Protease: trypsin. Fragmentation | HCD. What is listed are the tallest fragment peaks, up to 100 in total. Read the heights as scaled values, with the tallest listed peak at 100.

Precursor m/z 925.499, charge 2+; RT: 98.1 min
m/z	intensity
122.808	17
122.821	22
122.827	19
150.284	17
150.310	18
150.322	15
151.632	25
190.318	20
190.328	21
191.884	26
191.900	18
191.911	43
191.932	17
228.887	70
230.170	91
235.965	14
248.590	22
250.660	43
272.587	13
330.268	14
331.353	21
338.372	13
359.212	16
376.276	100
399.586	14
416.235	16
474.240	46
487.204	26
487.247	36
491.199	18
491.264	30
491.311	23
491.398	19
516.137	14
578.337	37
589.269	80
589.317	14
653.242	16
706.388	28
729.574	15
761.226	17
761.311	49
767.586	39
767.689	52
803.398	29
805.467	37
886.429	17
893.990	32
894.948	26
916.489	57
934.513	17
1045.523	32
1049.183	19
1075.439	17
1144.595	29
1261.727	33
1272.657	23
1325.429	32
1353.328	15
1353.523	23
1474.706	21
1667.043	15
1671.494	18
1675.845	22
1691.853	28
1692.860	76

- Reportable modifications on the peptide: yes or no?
  Yes. Modification list: a TMT 6/10/11-plex tag on the N-terminus and a TMT 6/10/11-plex tag on K12.

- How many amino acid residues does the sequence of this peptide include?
  A total of 12 residues.

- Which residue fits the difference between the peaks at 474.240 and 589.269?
  Delta = 115.029; match: aspartate (D) (residue mass 115.027).

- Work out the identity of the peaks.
  376.276: y1
230.170: cleaved tag
589.269: b3
916.489: b6
474.240: b2
805.467: y5
578.337: y3
1261.727: y9
1045.523: b7
803.398: b5
1144.595: b8
706.388: y4
491.311: y2
1272.657: b9
1474.706: b11
934.513: y6
359.212: b1

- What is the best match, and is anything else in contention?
  [TMT6plex]-EDDTLLEVQSDK[TMT6plex]
Conf.: 99%